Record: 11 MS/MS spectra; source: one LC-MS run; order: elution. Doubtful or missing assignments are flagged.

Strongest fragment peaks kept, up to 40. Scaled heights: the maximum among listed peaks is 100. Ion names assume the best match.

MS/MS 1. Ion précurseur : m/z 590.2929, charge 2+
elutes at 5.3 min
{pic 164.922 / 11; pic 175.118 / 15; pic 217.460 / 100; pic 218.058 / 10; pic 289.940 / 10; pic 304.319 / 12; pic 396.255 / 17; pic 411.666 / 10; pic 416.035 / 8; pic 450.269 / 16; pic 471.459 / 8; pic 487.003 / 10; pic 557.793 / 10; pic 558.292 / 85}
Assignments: none
Top hit: unidentified
Measured neutral mass: 1178.571 Da

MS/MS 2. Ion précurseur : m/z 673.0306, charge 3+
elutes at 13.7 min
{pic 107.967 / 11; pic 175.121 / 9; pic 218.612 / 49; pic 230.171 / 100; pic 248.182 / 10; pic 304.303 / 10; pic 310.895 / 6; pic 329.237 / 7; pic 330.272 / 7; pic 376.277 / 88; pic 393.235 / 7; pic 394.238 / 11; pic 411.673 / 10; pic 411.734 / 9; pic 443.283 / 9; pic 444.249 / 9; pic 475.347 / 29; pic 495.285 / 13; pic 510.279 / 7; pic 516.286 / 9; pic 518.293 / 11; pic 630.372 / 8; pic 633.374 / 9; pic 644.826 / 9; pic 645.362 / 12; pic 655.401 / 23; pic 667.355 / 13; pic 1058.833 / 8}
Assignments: none
Top hit: unidentified
Measured neutral mass: 2016.070 Da

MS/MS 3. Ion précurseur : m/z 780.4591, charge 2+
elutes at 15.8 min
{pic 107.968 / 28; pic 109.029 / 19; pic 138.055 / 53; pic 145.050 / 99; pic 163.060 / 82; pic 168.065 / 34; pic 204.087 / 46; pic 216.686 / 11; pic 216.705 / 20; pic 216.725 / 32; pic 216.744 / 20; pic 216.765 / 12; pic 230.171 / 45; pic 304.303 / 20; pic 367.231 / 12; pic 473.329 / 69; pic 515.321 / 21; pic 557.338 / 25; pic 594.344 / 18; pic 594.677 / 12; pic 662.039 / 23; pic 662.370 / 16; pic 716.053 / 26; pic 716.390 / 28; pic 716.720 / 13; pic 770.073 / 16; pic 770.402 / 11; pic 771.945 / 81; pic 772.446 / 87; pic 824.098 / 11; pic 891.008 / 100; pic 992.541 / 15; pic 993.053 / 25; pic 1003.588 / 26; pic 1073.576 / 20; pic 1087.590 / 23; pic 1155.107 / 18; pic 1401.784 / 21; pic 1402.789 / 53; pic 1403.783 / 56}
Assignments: none
Top hit: not identified
Measured neutral mass: 1558.904 Da

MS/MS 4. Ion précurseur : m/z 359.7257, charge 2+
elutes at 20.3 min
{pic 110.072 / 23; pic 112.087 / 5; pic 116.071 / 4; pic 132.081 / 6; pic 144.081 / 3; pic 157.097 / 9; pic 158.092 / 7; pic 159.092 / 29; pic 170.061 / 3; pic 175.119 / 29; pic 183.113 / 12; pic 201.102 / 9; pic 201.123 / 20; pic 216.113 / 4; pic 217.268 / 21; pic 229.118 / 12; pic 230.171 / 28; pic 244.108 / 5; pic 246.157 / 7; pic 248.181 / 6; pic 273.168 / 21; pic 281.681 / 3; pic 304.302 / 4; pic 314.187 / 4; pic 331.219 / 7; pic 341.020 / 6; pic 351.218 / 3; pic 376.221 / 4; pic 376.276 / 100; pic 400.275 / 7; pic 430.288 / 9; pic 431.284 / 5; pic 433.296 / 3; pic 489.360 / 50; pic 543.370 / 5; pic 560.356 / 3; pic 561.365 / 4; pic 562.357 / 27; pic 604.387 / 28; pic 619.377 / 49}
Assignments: none
Top hit: not identified
Measured neutral mass: 717.437 Da

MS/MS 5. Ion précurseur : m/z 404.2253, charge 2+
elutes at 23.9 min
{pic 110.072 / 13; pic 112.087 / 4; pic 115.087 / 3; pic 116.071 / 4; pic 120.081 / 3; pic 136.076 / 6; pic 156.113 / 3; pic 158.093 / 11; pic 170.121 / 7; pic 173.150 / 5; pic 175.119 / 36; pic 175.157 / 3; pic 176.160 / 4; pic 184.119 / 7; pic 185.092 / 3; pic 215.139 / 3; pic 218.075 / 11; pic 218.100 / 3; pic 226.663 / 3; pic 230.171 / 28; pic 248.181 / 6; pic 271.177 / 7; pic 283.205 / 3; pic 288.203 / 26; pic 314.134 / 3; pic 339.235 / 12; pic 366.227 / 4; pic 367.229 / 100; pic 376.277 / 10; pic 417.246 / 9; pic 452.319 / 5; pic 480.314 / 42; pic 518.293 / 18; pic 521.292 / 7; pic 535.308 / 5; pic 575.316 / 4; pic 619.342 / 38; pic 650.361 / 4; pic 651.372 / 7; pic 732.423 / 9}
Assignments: none
Top hit: none found
Measured neutral mass: 806.436 Da

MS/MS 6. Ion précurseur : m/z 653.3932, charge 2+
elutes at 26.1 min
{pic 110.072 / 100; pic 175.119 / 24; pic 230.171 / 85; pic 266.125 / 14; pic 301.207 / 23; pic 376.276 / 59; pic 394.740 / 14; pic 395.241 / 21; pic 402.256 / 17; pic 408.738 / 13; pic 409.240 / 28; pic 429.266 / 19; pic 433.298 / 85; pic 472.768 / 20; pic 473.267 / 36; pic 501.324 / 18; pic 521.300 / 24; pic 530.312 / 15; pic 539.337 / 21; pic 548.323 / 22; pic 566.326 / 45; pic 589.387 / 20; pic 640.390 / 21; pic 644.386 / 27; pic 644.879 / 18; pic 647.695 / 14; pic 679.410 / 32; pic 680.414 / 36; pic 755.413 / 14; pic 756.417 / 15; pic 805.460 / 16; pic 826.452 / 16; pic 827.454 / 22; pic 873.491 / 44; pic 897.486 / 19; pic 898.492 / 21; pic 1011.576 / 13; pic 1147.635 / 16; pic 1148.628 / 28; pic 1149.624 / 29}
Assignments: none
Top hit: unassigned
Measured neutral mass: 1304.772 Da
Several fragments fit a peptide of similar m/z: [TMT6plex]-AQHLHQLAADTYK[TMT6plex] (3+), giving 376.276 [y1], 429.266 [b2], 539.337 [y2], 566.326 [b3], 640.390 [y3], 679.410 [b4], 755.413 [y4], 826.452 [y5], 897.486 [y6]

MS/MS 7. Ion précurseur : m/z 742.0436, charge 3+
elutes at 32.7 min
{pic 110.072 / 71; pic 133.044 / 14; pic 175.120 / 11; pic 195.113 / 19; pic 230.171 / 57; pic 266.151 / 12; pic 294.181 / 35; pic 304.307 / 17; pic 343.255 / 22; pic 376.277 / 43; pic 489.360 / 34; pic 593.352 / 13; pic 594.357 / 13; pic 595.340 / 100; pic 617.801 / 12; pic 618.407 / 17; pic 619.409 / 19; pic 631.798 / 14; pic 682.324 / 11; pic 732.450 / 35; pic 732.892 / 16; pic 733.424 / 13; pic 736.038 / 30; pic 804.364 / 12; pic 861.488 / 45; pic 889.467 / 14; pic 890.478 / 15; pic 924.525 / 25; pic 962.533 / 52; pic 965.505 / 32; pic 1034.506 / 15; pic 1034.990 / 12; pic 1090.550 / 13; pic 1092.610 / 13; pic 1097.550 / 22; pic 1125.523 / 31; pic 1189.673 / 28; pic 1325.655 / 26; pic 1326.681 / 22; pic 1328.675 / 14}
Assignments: none
Top hit: none found
Measured neutral mass: 2223.109 Da

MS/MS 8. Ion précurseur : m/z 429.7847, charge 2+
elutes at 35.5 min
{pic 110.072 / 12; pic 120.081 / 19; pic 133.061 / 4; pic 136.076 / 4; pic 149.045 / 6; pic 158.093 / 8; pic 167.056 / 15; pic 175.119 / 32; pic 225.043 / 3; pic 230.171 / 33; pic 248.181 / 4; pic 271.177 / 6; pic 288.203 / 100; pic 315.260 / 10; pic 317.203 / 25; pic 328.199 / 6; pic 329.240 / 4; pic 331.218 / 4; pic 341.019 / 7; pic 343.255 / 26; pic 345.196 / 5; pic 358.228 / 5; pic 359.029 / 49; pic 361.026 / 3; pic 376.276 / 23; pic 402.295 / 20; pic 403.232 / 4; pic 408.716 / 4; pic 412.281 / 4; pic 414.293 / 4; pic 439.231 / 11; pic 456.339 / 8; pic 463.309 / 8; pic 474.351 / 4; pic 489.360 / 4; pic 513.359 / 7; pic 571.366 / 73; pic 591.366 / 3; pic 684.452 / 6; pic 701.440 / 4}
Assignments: none
Top hit: no reliable match
Measured neutral mass: 857.555 Da

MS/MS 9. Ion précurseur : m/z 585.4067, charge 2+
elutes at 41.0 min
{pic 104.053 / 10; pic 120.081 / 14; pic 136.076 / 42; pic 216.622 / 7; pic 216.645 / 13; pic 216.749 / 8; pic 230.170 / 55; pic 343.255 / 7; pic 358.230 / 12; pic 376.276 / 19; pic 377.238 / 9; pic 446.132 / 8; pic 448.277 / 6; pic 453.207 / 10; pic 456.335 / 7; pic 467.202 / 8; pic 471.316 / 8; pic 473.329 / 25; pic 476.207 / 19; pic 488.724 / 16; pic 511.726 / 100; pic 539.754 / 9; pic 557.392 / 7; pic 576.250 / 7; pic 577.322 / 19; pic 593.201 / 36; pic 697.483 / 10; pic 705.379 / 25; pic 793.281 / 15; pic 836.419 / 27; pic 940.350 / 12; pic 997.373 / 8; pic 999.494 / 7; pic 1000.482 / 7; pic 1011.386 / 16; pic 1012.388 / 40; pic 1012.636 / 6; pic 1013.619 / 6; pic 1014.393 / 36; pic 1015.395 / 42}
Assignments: none
Top hit: no confident match
Measured neutral mass: 1168.799 Da

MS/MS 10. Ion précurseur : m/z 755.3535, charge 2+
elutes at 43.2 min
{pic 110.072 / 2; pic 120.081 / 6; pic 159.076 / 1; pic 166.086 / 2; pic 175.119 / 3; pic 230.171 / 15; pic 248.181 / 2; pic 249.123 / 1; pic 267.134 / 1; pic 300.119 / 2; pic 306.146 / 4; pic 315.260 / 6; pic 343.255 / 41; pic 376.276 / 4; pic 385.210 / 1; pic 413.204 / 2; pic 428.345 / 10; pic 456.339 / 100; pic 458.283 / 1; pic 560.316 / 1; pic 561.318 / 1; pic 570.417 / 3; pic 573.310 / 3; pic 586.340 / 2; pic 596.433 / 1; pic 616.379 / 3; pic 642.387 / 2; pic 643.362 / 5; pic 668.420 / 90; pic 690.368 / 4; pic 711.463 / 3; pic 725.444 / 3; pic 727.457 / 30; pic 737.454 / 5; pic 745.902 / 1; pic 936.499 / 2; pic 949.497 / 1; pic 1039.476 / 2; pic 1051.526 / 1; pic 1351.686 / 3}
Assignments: none
Top hit: none found
Measured neutral mass: 1508.692 Da

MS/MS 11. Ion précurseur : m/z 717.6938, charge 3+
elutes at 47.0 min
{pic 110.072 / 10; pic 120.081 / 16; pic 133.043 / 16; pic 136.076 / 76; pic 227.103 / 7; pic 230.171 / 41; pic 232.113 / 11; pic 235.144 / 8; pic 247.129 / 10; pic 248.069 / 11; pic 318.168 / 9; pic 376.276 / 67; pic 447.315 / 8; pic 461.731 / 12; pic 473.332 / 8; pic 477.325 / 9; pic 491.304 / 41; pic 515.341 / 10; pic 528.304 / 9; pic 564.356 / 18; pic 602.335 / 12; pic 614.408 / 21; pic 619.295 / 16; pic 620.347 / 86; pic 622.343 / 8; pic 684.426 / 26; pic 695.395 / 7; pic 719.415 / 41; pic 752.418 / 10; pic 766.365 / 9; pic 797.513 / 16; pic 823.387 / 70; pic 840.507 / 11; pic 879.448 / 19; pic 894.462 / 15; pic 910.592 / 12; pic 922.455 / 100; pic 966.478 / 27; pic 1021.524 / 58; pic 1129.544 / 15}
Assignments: none
Top hit: no reliable match
Measured neutral mass: 2150.060 Da

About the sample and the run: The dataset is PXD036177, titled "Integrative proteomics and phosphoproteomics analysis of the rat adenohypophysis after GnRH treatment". This sample is of Rattus norvegicus origin. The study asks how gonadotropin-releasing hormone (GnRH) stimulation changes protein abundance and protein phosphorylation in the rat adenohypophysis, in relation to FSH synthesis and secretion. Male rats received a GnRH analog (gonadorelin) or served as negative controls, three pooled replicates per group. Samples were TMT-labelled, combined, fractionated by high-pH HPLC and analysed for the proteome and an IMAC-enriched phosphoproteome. Sample conditions: material: adenohypophysis; multiplexed conditions: negative control and GnRH (gonadorelin) treated. The digestion used trypsin. The instrument was Q Exactive HF, and the fragmentation method was HCD.